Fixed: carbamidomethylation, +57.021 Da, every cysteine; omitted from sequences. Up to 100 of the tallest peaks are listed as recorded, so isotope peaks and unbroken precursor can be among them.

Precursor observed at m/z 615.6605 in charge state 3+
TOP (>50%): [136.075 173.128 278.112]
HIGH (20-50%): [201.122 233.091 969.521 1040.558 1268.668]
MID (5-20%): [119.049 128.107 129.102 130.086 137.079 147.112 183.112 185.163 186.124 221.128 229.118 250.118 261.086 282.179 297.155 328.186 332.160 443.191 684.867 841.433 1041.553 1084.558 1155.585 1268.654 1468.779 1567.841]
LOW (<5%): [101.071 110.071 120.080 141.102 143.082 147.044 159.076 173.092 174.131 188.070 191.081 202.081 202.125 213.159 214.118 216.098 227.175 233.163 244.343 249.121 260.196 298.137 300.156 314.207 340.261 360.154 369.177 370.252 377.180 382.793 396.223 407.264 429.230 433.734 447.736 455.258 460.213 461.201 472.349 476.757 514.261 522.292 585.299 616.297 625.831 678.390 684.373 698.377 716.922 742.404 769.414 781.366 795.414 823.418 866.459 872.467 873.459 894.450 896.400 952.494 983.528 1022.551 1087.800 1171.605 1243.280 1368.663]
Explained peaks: 110.071 = imm(H); 120.080 = imm(F); 129.102 = y1-H2O+; 130.086 = y1-NH3+; 136.075 = imm(Y); 137.079 = imm(Y) M+1; 147.112 = y1+; 173.128 = int. VT-CO; 174.131 = int. VT-CO M+1; 183.112 = int. VT-H2O; 185.163 = int. VI-CO; 186.124 = int. NV-CO; 201.122 = int. VT; 202.125 = int. VT M+1; 213.159 = int. VI; 214.118 = int. NV; 229.118 = int. ID; 250.118 = a2+; 260.196 = y2+; 261.086 = b2-NH3+; 278.112 = b2+; 300.156 = int. IDA; 314.207 = int. TVI; 328.186 = int. VID; 360.154 = b3-NH3+; 377.180 = b3+; 407.264 = y3+; 429.230 = int. TVID; 460.213 = b4-H2O+; 461.201 = b4-NH3+; 522.292 = y4+; 625.831 = y11-H2O++; 678.390 = y5+; 684.373 = y12++; 872.467 = y7+; 952.494 = y8-NH3+; 969.521 = y8+; 1022.551 = y9-H2O+; 1040.558 = y9+; 1041.553 = y9+ M+1; 1155.585 = y10+; 1268.668 = y11+; 1468.779 = y13+; 1567.841 = y14+
First choice: YNVTVIDAPGHRDFIK 99%
Chemical formula: C84H129N23O24; Precursor mass error: +0.9 ppm; Matched intensity: 77%; Bond coverage: 13 of 15; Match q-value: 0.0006; Protein match: Elongation factor 1-alpha (DASC09_009800, A0AAV5QFD5); Location: 85-100; Observed mass: 1843.960 Da; Stretches of unproven order: Y1-N2, G10-H11

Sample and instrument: The sample was prepared from Saccharomycopsis capsularis. Experimental condition: strain: Y-17639; genotype: wild type; material: cells; medium: YM agar; time: 24 days; condition: sporulation. Proteolytic enzyme: trypsin. Run on Q Exactive. Charge deconvolution was applied to those fragments whose charge was readable.